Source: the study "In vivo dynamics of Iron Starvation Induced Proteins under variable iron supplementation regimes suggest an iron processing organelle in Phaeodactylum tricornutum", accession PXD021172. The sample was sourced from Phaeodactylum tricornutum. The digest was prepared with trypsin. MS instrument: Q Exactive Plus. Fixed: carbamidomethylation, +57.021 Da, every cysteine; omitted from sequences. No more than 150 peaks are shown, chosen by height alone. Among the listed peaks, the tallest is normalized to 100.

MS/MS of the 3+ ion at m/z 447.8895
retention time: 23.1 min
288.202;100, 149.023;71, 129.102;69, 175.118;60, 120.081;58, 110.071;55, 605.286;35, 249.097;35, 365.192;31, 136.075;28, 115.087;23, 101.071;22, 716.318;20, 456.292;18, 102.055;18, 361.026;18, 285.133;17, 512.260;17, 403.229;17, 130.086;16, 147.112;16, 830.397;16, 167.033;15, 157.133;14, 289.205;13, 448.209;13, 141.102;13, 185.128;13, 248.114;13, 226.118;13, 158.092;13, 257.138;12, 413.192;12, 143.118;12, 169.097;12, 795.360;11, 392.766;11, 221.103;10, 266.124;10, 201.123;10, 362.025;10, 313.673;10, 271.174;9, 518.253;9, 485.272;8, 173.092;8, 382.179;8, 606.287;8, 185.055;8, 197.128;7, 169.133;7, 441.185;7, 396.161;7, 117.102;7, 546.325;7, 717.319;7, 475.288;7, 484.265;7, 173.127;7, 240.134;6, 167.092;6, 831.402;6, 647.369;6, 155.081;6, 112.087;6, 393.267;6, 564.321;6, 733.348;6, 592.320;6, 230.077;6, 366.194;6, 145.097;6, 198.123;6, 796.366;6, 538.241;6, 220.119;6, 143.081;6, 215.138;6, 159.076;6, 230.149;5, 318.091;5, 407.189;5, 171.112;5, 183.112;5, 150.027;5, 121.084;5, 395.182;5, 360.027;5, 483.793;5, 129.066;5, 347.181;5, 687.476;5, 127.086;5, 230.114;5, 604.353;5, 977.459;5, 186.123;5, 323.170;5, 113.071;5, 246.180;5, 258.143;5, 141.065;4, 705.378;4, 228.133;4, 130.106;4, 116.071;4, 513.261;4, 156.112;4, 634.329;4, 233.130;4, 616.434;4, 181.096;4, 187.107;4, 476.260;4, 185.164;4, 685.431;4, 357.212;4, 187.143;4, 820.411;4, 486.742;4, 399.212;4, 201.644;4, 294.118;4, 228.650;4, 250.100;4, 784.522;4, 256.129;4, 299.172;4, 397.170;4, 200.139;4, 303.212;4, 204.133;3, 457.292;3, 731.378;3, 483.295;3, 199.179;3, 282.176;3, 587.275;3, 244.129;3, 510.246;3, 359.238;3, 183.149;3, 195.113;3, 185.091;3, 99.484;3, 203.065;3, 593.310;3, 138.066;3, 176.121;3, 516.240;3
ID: VQHFPQSDDLR
Confidence in the match: 0.99
Formula: C58H88N18O19
Monoisotopic mass: 1340.6473 Da
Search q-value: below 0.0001
Protein: Uncharacterized protein (PHATRDRAFT_50441, B7GE47)
Location: 640-650
Organism: Phaeodactylum tricornutum
Measured neutral mass: 1340.647 Da
Fragment assignments: immonium Q 101.071 | immonium H 110.071 | immonium R-NH3 112.087 | immonium F 120.081 | immonium F M+1 121.084 | y1-NH3 158.092 | y1 175.118 | y1 M+1 176.121 | a2 200.139 | b2 228.133 | y2-NH3 271.174 | y2 288.202 | y2 M+1 289.205 | int(SDD) 318.091 | b3-H2O 347.181 | b3 365.192 | b3 M+1 366.194 | y3 403.229 | y7-NH3++ 407.189 | int(QHF) 413.192 | a4 484.265 | int(QHFP) 510.246 | b4 512.260 | b4 M+1 513.261 | y4 518.253 | y5-H2O 587.275 | y5 605.286 | y5 M+1 606.287 | y6-NH3 716.318 | y6-NH3 M+1 717.319 | y6 733.348 | y7 830.397 | y7 M+1 831.402 | y8 977.459
Apparently also in the isolation window: IAATPAATTATQVK [z=3] - y1 147.112 | b2 185.128 | y2 246.180 | b4 357.212 | y4 475.288 | y5 546.325 | y6 647.369